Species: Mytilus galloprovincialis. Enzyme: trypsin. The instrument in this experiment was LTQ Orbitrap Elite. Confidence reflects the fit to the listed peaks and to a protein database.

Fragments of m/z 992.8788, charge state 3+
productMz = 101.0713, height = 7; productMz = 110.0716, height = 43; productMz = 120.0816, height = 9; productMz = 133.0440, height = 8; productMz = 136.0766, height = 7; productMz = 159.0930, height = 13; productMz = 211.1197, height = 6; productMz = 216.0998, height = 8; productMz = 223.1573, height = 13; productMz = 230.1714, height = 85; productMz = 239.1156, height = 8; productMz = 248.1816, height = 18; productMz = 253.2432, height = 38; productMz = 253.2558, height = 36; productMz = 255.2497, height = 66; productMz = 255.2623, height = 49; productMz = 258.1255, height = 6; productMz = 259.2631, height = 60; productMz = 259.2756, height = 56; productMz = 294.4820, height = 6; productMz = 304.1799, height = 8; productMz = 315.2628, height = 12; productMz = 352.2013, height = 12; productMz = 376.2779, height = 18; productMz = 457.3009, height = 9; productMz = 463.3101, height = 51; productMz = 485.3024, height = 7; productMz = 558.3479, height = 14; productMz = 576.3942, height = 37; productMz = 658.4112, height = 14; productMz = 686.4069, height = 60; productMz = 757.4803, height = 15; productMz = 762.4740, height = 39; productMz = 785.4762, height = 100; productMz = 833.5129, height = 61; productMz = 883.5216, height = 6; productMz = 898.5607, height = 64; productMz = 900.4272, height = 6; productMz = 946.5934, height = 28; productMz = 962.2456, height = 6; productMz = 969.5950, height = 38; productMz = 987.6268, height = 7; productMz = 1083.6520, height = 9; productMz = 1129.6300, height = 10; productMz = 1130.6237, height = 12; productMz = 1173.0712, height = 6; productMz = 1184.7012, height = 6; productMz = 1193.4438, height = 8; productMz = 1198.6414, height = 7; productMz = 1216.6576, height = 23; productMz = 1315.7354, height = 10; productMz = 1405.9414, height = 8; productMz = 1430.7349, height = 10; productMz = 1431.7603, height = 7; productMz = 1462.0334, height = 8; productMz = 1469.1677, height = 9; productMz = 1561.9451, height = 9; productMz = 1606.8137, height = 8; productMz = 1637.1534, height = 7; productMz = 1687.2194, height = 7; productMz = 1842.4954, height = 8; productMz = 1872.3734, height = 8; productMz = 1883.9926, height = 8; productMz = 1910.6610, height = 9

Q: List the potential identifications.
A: [TMT6plex]-INTQVIAC[Carbamidomethyl]SVDSQFTHLAWISK[TMT6plex] [high]

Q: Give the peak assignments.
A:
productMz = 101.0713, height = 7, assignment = imm(Q); productMz = 110.0716, height = 43, assignment = imm(H); productMz = 120.0816, height = 9, assignment = imm(F); productMz = 133.0440, height = 8, assignment = imm(C(cam)); productMz = 136.0766, height = 7, assignment = ?; productMz = 159.0930, height = 13, assignment = imm(W); productMz = 211.1197, height = 6, assignment = internal-TH-CO; productMz = 216.0998, height = 8, assignment = internal-NT; productMz = 223.1573, height = 13, assignment = ?; productMz = 230.1714, height = 85, assignment = cleaved tag; productMz = 239.1156, height = 8, assignment = internal-TH; productMz = 248.1816, height = 18, assignment = ?; productMz = 253.2432, height = 38, assignment = ?; productMz = 253.2558, height = 36, assignment = ?; productMz = 255.2497, height = 66, assignment = ?; productMz = 255.2623, height = 49, assignment = ?; productMz = 258.1255, height = 6, assignment = internal-AW; productMz = 259.2631, height = 60, assignment = ?; productMz = 259.2756, height = 56, assignment = ?; productMz = 294.4820, height = 6, assignment = ?; productMz = 304.1799, height = 8, assignment = ?; productMz = 315.2628, height = 12, assignment = a1; productMz = 352.2013, height = 12, assignment = internal-THL; productMz = 376.2779, height = 18, assignment = y1; productMz = 457.3009, height = 9, assignment = b2; productMz = 463.3101, height = 51, assignment = y2; productMz = 485.3024, height = 7, assignment = ?; productMz = 558.3479, height = 14, assignment = b3; productMz = 576.3942, height = 37, assignment = y3; productMz = 658.4112, height = 14, assignment = a4; productMz = 686.4069, height = 60, assignment = b4; productMz = 757.4803, height = 15, assignment = a5; productMz = 762.4740, height = 39, assignment = y4; productMz = 785.4762, height = 100, assignment = b5; productMz = 833.5129, height = 61, assignment = y5; productMz = 883.5216, height = 6, assignment = ?; productMz = 898.5607, height = 64, assignment = b6; productMz = 900.4272, height = 6, assignment = ?; productMz = 946.5934, height = 28, assignment = y6; productMz = 962.2456, height = 6, assignment = ?; productMz = 969.5950, height = 38, assignment = b7; productMz = 987.6268, height = 7, assignment = ?; productMz = 1083.6520, height = 9, assignment = y7; productMz = 1129.6300, height = 10, assignment = b8; productMz = 1130.6237, height = 12, assignment = b8 isotope; productMz = 1173.0712, height = 6, assignment = ?; productMz = 1184.7012, height = 6, assignment = y8; productMz = 1193.4438, height = 8, assignment = ?; productMz = 1198.6414, height = 7, assignment = b9-H2O; productMz = 1216.6576, height = 23, assignment = b9; productMz = 1315.7354, height = 10, assignment = b10; productMz = 1405.9414, height = 8, assignment = ?; productMz = 1430.7349, height = 10, assignment = ?; productMz = 1431.7603, height = 7, assignment = ?; productMz = 1462.0334, height = 8, assignment = ?; productMz = 1469.1677, height = 9, assignment = ?; productMz = 1561.9451, height = 9, assignment = ?; productMz = 1606.8137, height = 8, assignment = ?; productMz = 1637.1534, height = 7, assignment = ?; productMz = 1687.2194, height = 7, assignment = ?; productMz = 1842.4954, height = 8, assignment = ?; productMz = 1872.3734, height = 8, assignment = ?; productMz = 1883.9926, height = 8, assignment = ?; productMz = 1910.6610, height = 9, assignment = ?

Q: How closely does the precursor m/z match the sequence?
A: The deviation from the calculated m/z of 992.8721 is +6.8 ppm.

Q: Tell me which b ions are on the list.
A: b2, b3, b4, b5, b6, b7, b8, b9 and b10.

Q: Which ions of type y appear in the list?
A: y1, y2, y3, y4, y5, y6, y7 and y8.